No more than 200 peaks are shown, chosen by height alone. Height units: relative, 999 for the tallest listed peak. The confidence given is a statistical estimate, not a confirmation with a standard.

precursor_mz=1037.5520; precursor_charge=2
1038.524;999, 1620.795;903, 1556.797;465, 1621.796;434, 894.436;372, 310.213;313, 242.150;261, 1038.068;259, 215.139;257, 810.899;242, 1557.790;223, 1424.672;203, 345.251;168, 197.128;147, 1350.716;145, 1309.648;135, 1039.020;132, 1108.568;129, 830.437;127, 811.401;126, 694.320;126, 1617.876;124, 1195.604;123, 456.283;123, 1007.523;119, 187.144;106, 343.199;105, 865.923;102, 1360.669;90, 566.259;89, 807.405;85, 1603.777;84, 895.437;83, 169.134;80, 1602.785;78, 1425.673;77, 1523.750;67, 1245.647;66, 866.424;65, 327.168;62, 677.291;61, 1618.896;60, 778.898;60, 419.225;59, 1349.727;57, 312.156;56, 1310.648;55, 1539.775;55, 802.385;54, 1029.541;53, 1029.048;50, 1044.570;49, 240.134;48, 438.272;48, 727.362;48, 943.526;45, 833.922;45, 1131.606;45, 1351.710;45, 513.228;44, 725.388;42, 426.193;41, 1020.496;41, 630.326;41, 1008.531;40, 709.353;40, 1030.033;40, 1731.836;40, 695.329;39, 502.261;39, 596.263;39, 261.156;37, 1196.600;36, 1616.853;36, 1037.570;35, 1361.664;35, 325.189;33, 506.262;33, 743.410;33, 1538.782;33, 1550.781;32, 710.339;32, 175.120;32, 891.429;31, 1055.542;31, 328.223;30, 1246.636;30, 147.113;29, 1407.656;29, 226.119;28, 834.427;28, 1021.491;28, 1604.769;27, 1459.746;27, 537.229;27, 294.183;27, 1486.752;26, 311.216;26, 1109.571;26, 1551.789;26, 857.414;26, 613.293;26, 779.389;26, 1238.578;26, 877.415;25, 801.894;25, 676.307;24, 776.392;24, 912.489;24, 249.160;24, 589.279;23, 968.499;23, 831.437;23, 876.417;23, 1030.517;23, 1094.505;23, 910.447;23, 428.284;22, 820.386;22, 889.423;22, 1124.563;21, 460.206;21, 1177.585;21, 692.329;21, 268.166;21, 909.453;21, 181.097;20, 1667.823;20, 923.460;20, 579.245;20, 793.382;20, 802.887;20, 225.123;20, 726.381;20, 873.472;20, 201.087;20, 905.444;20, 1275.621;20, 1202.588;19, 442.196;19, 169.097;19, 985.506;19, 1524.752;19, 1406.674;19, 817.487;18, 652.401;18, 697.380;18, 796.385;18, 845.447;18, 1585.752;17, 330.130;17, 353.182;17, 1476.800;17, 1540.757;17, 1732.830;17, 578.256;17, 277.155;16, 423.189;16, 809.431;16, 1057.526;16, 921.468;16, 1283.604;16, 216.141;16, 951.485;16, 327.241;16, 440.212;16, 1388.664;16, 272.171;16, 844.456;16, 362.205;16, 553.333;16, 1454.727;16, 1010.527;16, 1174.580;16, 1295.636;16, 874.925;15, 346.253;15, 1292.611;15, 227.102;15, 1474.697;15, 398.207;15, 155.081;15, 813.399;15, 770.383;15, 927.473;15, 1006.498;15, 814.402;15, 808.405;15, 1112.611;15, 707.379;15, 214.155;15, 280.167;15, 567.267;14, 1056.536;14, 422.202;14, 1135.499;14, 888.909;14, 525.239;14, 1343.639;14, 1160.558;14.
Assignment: EAEKPAVPETAGIKFPDFK, 0.90
PTMs: none
Molecular formula: C96H148N22O29
Precursor error: +5.4 ppm
Protein match: DNA methyltransferase 1-associated protein 1 (DMAP1, Q9NPF5)
Position in protein: 298-316
Taxon: Homo sapiens
Precursor neutral mass: 2073.089 Da
Annotation: 147.113 y_1 | 294.183 y_2 | 506.262 y_4 | 1349.727 y_12 | 1616.853 y_15 | 201.087 b_2 | 330.130 b_3 | 725.388 b_7 | 951.485 b_9 | 277.155 y_2-NH3 | 440.212 b_4-H2O | 707.379 b_7-H2O | 776.392 b_15-NH3²⁺ | 1029.048 precursor-NH3²⁺ | 1029.541 precursor-NH3²⁺ iso1

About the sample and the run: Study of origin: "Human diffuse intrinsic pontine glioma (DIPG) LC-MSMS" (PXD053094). This one is from Homo sapiens. Sample details: material: anti-Flag immunoprecipitate from whole-cell lysate; extract: Flag affinity pull-down, SDS-PAGE gel bands. Digestion: trypsin. Fragmentation was carried out by HCD, with Q Exactive HF as the instrument.